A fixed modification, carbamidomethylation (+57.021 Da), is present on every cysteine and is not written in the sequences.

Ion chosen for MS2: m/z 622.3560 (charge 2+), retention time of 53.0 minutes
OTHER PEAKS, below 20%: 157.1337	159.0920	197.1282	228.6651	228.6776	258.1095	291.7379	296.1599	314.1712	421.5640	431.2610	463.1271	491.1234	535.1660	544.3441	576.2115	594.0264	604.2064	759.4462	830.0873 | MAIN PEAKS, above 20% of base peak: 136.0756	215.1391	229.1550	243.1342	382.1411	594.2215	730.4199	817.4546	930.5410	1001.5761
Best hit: EIAISWINGLK, 99%
Mods: none; Theoretical neutral mass: 1242.6972 Da; Explained intensity: 59%; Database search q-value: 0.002; Precursor neutral mass: 1242.697 Da; Cleavage: one end was not made by the enzyme
Marked peaks: y4 at 431.26, y5 at 544.34, y6 at 730.42, y7 at 817.45, y8 at 930.54, y9 at 1001.58, b2 at 243.13, b3 at 314.17, b3-18 at 296.16, a2 at 215.14, W immonium at 159.09

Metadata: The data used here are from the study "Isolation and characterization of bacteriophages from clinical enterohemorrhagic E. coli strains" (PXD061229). Sample details: organism: Escherichia phage; strain: phi345; material: CsCl-purified phage particles; shiga toxin gene: stx2a present. The digesting enzyme was trypsin. MS instrument: Orbitrap Fusion Lumos | fragmentation: HCD.